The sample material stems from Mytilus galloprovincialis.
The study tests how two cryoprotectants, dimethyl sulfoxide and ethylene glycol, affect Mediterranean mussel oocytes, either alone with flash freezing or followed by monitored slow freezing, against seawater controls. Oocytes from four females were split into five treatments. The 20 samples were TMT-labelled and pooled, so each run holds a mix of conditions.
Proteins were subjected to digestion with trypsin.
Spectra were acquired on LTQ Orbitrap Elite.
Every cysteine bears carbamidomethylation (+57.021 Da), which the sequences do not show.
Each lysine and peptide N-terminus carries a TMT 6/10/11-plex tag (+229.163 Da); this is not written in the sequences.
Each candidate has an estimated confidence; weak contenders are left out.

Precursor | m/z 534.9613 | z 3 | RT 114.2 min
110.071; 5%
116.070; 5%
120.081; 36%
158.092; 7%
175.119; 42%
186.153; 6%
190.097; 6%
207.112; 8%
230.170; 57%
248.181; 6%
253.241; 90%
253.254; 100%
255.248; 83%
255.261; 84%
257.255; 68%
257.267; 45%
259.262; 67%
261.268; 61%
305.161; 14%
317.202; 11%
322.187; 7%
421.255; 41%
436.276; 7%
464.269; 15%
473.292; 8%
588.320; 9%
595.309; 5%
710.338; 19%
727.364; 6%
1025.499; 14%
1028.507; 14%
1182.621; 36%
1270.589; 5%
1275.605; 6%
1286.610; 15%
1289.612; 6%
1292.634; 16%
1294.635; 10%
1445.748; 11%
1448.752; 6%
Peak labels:
m/z 230.170: cleaved tag
m/z 175.119: y1
m/z 421.255: y3
m/z 120.081: Imm-F
m/z 1182.621: b6
m/z 710.338: b4
m/z 464.269: b2
m/z 305.161: y2-NH3
m/z 317.202: b1
m/z 588.320: int(DKD)
m/z 158.092: y1-NH3
m/z 436.276: a2
m/z 322.187: y2
m/z 595.309: b3
Ranked matches: {"SFMDKDVFR": "99%"}
Cleavages seen: 7 of 8; Species: Mytilus galloprovincialis; Stretches of unproven order: K5-D6